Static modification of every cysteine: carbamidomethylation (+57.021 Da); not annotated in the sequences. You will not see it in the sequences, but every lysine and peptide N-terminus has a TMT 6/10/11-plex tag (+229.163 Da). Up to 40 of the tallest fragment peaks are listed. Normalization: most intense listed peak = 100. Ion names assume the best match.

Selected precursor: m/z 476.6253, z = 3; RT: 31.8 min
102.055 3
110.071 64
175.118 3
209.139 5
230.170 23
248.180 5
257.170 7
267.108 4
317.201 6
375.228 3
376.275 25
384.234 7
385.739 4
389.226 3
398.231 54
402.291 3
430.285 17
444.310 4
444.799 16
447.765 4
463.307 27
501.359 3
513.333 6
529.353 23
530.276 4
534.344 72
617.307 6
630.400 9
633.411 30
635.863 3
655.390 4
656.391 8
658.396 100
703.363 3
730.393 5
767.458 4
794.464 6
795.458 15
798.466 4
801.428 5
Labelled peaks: Imm-E 102.055; Imm-H 110.071; cleaved tag 230.170; internal-EH 267.108; b1 317.201; y1 376.275; y5^2+ 385.739; b5-H2O^2+ 389.226; b5^2+ 398.231; a2 402.291; b2 430.285; b6^2+ 447.765; y2 463.307; a3 501.359; b3 529.353; y3 534.344; a4 630.400; y4 633.411; b4 658.396; a5 767.458; b5 795.458
ID: SIVEHVASK (confident, 99%)
PTMs: only the fixed ones
Share of listed intensity explained: 83%
Bond coverage: 8 of 8
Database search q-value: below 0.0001
Source protein: Phosphoserine phosphatase (PSPH, A0ABI7XMX9)
Species: Felis catus
Precursor neutral mass: 1426.854 Da
Residues whose order the peaks leave open: none

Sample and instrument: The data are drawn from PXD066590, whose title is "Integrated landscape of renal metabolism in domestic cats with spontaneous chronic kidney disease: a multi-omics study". The analysed material came from Felis catus. Sample details: material: kidney cortex. The peptides come from proteins digested with trypsin. The mass spectrometer was Orbitrap Fusion Lumos.